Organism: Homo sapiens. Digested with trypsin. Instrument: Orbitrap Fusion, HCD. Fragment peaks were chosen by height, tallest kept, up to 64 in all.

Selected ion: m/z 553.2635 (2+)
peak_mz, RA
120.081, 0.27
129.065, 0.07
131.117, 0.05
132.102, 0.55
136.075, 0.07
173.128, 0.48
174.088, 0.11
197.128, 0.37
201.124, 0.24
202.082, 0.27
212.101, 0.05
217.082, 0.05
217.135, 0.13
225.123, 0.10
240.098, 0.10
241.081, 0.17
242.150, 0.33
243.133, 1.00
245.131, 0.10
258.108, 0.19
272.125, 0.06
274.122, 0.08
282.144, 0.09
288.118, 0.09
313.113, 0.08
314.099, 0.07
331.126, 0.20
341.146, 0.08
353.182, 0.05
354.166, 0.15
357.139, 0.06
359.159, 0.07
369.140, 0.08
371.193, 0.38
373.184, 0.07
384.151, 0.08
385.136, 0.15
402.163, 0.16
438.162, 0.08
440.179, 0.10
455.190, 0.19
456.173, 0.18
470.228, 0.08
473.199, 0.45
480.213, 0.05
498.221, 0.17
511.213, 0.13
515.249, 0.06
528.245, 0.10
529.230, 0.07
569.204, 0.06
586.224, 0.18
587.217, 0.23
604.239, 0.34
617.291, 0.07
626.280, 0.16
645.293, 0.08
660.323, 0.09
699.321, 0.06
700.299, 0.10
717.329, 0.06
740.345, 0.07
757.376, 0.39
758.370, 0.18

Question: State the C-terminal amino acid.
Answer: Leucine or isoleucine (L/I)

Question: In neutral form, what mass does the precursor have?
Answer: The neutral mass is 1104.512 Da, from (m/z − 1.00728) × 2.

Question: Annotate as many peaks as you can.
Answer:
* 132.10 = y1
* 174.09 = a2
* 202.08 = b2
* 217.08 = internal SE
* 217.14 = internal ML-CO
* 240.10 = internal QE-H2O
* 242.15 = internal LQ
* 243.13 = y2-H2O
* 245.13 = internal ML
* 258.11 = internal QE
* 272.13 = internal EAA
* 274.12 = internal AAM
* 288.12 = internal SEA
* 313.11 = b3-H2O
* 314.10 = b3-NH3
* 331.13 = b3
* 359.16 = internal SEAA
* 371.19 = y3-H2O
* 384.15 = b4-H2O
* 385.14 = b4-NH3
* 402.16 = b4
* 455.19 = b5-H2O
* 456.17 = b5-NH3
* 473.20 = b5
* 586.22 = b6-H2O
* 587.22 = b6-NH3
* 604.24 = b6
* 700.30 = b7-NH3
* 717.33 = b7
* 758.37 = y7-NH3

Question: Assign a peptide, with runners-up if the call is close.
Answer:
1. NSEAAMLQEL	99%

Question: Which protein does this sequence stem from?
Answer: Protein arginine N-methyltransferase 5 (PRMT5, O14744), residues 102 to 111.

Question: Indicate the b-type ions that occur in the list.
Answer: b2, b3, b4, b5, b6 and b7.

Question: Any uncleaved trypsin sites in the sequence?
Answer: Count: 0.